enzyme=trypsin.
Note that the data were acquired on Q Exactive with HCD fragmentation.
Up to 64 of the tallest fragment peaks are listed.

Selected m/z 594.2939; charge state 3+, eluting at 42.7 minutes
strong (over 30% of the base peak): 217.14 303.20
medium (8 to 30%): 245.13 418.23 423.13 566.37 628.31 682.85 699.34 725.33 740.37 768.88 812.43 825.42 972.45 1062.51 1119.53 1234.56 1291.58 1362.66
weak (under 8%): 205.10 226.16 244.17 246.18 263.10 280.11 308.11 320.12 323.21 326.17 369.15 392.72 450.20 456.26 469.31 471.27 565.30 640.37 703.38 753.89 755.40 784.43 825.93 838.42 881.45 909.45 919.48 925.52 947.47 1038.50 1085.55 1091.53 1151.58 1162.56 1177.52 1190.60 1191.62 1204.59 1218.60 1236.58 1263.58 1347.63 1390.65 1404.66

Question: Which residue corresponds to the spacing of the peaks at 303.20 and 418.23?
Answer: The spacing comes out at 115.03. That corresponds to aspartate (D), residue mass 115.03.

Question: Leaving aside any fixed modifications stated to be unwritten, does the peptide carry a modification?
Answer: Reportable modification: yes; deamidation on N4 and carbamidomethylation on C11.

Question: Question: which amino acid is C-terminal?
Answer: Lysine, K.

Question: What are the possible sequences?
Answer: MLGN[Deamidated]GRLEALC[Carbamidomethyl]FDGVK (very strong)

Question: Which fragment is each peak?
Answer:
y2: 246.18
y3: 303.20
y4: 418.23
y5: 565.30
y6: 725.33
y7: 838.42
y8: 909.45
y9: 1038.50
y10: 1151.58
y12²⁺: 682.85
y13²⁺: 740.37
y14²⁺: 768.88
y15²⁺: 825.42
b2: 245.13
a2: 217.14
int(FD): 263.10
int(C[Carbamidomethyl]F-CO): 280.11
int(C[Carbamidomethyl]F): 308.11
int(FDG): 320.12
int(GRLE): 456.26